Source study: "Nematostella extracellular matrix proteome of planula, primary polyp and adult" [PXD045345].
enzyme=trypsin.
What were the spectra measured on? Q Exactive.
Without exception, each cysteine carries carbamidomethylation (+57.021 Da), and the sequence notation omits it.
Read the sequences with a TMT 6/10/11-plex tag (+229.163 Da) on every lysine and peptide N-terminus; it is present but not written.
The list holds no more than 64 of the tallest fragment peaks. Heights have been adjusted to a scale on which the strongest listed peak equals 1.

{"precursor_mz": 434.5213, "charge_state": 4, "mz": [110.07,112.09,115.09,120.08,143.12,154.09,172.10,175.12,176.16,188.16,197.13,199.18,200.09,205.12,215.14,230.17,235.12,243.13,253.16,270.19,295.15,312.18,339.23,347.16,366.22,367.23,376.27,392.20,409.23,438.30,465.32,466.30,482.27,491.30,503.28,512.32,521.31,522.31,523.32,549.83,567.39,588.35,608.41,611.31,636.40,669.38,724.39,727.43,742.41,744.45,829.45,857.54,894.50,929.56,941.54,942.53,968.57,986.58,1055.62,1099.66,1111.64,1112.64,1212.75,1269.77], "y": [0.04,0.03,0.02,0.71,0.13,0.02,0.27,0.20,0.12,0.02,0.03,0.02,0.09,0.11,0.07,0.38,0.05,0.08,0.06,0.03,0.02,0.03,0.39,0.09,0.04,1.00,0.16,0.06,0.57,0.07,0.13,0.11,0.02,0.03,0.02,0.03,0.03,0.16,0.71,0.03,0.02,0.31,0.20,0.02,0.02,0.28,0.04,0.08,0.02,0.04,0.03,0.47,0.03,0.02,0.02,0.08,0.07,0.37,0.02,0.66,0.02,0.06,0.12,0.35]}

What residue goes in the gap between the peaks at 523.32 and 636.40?
The gap amounts to 113.08; the matching residue is leucine or isoleucine (L/I) at residue mass 113.08.

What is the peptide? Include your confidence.
HVGILEIRPDK (prob. 99%)

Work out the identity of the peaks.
{"b1": 367.23, "b3": 523.32, "y7": 1099.66, "y5": 857.54, "a1": 339.23, "cleaved tag": 230.17, "y6": 986.58, "y9": 1269.77, "y3": 588.35, "a4": 608.41, "y1": 376.27, "y8": 1212.75, "b2": 466.30, "y4-NH3": 727.43, "internal-LE": 243.13, "a2": 438.30, "internal-LE-CO": 215.14, "y6-H2O": 968.57, "immonium H": 110.07, "y4": 744.45, "internal-LEIR": 512.32, "y2": 491.30, "immonium R-NH3": 112.09, "internal-IR": 270.19, "b4": 636.40, "internal-IRPD": 482.27}

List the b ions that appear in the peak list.
b1, b2, b3 and b4.

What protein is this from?
Double-strand break repair protein (NEMVEDRAFT_v1g245550, A7SIW1), residues 323 to 333.

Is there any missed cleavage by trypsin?
Zero.